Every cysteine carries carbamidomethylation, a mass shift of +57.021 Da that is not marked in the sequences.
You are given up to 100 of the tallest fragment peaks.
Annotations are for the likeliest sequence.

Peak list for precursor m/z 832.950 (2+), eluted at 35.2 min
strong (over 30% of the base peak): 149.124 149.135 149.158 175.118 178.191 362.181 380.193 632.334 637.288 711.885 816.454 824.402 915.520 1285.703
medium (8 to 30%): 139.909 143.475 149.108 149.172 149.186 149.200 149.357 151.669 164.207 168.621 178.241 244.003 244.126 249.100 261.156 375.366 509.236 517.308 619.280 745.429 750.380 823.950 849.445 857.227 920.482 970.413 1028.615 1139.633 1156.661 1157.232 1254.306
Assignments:
261.156  y2
517.308  y4
632.334  y5
745.429  y6
816.454  y7
915.520  y8
1028.615  y9
1156.661  y10
1285.703  y11
711.885  y12²⁺
380.193  b3
509.236  b4
637.288  b5
750.380  b6
849.445  b7
920.482  b8
244.126  y2-NH3
1139.633  y10-NH3
362.181  b3-H2O
619.280  b5-H2O
823.950  p-H2O²⁺
Putative IDs:
1. ELHEQLVALDKQNK (99%)
Mods: none
Molecular formula: C72H121N21O24
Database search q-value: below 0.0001
Protein: Carnitine O-palmitoyltransferase 2, mitochondrial (CPT2, P23786)
Neutral mass: 1663.885 Da
Order not shown by the fragments: E1-L2, K11-Q12, N13-K14

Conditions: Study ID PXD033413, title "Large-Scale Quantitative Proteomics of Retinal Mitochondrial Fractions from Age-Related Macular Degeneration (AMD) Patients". Sample source (organism): Homo sapiens. Sample details: material: retinal pigment epithelium, organelle-enriched fraction; clinical group: no AMD (Minnesota Grading System stage 1). The peptides result from digestion with trypsin. Data acquired on Orbitrap Fusion Lumos.